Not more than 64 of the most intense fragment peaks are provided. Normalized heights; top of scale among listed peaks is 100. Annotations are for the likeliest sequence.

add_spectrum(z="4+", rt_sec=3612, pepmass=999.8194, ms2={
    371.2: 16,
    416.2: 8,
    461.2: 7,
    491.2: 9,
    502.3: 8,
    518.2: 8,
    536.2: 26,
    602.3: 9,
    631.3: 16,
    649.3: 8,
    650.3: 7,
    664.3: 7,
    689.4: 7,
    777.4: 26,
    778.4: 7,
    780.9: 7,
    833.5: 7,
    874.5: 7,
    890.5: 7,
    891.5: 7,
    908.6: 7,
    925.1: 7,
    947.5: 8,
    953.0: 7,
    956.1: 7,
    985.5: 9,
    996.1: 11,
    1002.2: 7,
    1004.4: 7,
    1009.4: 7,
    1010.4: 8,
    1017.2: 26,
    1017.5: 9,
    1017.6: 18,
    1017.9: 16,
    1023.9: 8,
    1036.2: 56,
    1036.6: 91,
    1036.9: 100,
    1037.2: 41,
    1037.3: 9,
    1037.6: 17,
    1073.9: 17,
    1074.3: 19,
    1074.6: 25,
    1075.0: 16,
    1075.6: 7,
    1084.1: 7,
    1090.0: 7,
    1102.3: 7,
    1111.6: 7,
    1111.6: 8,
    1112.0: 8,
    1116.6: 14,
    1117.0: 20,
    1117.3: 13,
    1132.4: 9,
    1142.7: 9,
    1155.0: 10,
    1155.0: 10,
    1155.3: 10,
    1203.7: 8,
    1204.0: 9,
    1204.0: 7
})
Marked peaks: 1036.6 [y30 3+], 536.2 [b5], 777.4 [b7], 1117.0 [y32 3+], 1074.3 [y21 2+ or y31 3+], 631.3 [b6-H2O], 371.2 [b4-H2O], 602.3 [y6], 1142.7 [y22 2+], 1017.5 [b19 2+ or y29 3+], 1132.4 [b32 3+], 1203.7 [y34 3+], 518.2 [b5-H2O], 947.5 [b9], 649.3 [b6], 778.4 [b7 isotope], 890.5 [b8]
Best candidate: STSLFLQIGPGDFLVHHAIALGLHTTTLILVKGALDAR
Probability: 0.90
Calculated mass: 3995.2360 Da; Error: +3.1 ppm; Bond coverage: 8 of 37; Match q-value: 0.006; Protein match: Photosystem I P700 chlorophyll a apoprotein A2 (psaB, P19431); Residues: 505-542; Neutral mass: 3995.248 Da

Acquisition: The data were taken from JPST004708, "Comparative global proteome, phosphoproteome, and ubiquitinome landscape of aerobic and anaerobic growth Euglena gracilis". The sample was sourced from Euglena gracilis. Sample conditions: strain: NIES-48; material: cells; treatment: anaerobic (sealed, dark, no shaking, 2 days); medium: nitrogen-free modified Cramer-Myers medium pH 3.5; extract: K-epsilon-GG ubiquitin remnant peptide enrichment; method: timsTOF HT, 60 min gradient, DDA. The sample was digested using trypsin. Fragment tolerance: 0.5 m/z.